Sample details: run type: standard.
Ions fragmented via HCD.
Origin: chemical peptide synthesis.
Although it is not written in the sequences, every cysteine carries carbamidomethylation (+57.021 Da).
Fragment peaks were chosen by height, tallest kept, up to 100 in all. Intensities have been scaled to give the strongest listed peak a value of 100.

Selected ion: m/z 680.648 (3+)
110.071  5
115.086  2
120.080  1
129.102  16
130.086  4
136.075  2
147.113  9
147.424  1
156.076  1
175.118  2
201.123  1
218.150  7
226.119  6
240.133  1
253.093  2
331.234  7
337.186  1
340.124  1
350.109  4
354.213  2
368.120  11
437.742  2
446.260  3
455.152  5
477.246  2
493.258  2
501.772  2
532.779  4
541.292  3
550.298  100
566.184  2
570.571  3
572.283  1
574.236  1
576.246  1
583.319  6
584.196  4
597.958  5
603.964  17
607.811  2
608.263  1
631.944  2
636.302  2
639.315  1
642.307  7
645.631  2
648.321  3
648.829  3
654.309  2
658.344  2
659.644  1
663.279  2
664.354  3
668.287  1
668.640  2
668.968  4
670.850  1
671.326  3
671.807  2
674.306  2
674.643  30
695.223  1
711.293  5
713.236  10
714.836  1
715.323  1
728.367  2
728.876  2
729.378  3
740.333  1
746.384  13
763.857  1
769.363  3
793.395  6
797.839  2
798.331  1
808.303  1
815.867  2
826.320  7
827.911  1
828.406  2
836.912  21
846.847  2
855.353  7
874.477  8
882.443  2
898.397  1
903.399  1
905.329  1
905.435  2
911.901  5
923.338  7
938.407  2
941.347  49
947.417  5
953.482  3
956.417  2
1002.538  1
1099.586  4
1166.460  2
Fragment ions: 550.298 is y9++, 941.347 is b8+, 674.643 is parent-H2O+++, 836.912 is y14++, 603.964 is y15+++, 129.102 is y1-H2O+, 746.384 is y6+, 368.120 is b3+, 713.236 is b6+, 147.113 is y1+, 874.477 is y7+, 923.338 is b8-H2O+, 826.320 is b7+, 331.234 is y3+, 855.353 is b14++, 218.150 is y2+, 642.307 is y16+++, 793.395 is y13++, 226.119 is int PQ, 583.319 is y5+, 947.417 is b16++, 110.071 is H immonium, 455.152 is b4+, 911.901 is b15++, 584.196 is b5+, 1099.586 is y9+, 350.109 is b3-H2O+, 130.086 is y1-NH3+, 446.260 is y4+, 541.292 is y9-H2O++, 769.363 is int PQKYHD, 664.354 is y11++, 729.378 is y12++ isotope, 607.811 is y10++, 354.213 is int PQK, 728.876 is y12++, 566.184 is b5-H2O+, 136.075 is Y immonium, 905.435 is y15++, 437.742 is y7++, 938.407 is b16-H2O++, 253.093 is int DH, 797.839 is b13++, 728.367 is y6-H2O+, 501.772 is y8++, 493.258 is y8-NH3++, 828.406 is y14-NH3++, 1166.460 is b10+, 846.847 is b14-NH3++, 1002.538 is y8+, 827.911 is y14-H2O++, 695.223 is b6-H2O+, 340.124 is a3+, 201.123 is y2-NH3+, 808.303 is b7-H2O+, 798.331 is a7+
Plausible peptides: {"DDHSEELDPQKYHDLAK": "99%"}
Elemental formula: C87H130N24O33
Share of listed intensity explained: 83%
Cleavages seen: 16 of 16
Observed mass: 2038.922 Da